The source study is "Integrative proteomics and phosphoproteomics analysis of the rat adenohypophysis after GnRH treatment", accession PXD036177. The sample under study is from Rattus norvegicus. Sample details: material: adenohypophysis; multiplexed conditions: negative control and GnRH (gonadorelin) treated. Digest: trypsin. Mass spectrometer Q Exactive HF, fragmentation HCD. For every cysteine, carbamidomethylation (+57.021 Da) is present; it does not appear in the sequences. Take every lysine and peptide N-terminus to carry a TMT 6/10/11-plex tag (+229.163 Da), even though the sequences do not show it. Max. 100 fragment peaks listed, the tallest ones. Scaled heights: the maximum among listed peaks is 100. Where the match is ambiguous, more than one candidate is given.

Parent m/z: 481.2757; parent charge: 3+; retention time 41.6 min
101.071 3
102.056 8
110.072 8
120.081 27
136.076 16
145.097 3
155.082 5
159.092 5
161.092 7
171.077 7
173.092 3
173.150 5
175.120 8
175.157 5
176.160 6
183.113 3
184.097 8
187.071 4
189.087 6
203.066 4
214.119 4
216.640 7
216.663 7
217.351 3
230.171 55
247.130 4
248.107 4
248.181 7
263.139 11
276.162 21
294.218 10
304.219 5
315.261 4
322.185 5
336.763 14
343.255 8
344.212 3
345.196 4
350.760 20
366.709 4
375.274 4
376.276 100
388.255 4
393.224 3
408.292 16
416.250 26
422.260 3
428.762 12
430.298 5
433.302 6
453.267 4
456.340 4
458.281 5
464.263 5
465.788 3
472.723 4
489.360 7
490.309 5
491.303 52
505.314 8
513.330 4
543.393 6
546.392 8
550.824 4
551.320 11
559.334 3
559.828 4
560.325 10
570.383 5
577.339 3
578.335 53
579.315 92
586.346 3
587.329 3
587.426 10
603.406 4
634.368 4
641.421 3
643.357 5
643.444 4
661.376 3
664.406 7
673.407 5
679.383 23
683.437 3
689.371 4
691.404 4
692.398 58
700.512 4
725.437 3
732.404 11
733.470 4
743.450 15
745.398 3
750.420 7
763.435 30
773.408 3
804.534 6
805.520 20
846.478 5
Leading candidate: WYLATSDK
P(correct): 0.99
Mods: only the fixed ones; Precursor mass error: +2.4 ppm; Intensity explained: 56%; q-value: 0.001; Measured neutral mass: 1440.805 Da
Ion assignments: immonium Y = 136.08 | int(AT-CO) = 145.10 | int(AT-H2O) = 155.08 | immonium W = 159.09 | int(TS-CO) = 161.09 | int(TS-H2O) = 171.08 | int(AT) = 173.09 | int(TS) = 189.09 | int(SD) = 203.07 | cleaved tag = 230.17 | y5-H2O²⁺ = 366.71 | y1 = 376.28 | a1 = 388.26 | b1 = 416.25 | y2 = 491.30 | a2 = 551.32 | y3-H2O = 560.33 | y3 = 578.34 | b2 = 579.32 | y4-H2O = 661.38 | a3 = 664.41 | y4 = 679.38 | b3 = 692.40 | y5-H2O = 732.40 | y5 = 750.42 | b4 = 763.44 | b5-H2O = 846.48